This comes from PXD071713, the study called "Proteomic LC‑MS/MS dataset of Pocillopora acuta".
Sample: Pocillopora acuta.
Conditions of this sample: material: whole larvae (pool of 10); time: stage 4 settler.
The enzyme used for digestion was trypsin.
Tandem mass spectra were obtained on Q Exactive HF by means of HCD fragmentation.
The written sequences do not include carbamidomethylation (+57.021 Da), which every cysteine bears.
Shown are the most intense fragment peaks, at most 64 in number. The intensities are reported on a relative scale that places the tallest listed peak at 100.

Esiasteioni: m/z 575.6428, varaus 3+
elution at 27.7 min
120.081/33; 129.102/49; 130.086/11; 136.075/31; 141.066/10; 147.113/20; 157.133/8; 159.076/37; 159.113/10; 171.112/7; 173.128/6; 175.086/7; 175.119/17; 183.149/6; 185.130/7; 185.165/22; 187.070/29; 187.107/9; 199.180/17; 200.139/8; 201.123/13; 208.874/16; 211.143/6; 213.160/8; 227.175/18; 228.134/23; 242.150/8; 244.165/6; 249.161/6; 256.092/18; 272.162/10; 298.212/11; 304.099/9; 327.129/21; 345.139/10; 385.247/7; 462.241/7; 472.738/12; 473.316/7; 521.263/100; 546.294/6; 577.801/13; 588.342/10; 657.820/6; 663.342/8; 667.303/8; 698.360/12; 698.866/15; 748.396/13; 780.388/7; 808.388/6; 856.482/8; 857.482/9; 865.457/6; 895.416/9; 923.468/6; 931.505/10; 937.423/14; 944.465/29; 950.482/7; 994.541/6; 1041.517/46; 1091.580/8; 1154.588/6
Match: DASAILLPPGEEEQKK, 0.90
PTMs: none | Formula: C75H125N19O27 | Monoisotopic mass: 1723.8992 Da | Explained intensity: 45% | Bonds covered: 6 of 15 | Observed mass: 1723.907 Da | Stretches of unproven order: D1-A2, S3-A4, P9-K15
Fragment ions: 129.102 is y1-H2O | 130.086 is y1-NH3 | 147.113 is y1 | 159.076 is a2 | 187.070 is b2 | 256.092 is b3-H2O | 272.162 is SAI internal | 298.212 is AIL internal | 327.129 is b4-H2O | 345.139 is b4 | 472.738 is y8^2 | 521.263 is y9^2 | 577.801 is y10^2 | 944.465 is y8 | 1041.517 is y9 | 1154.588 is y10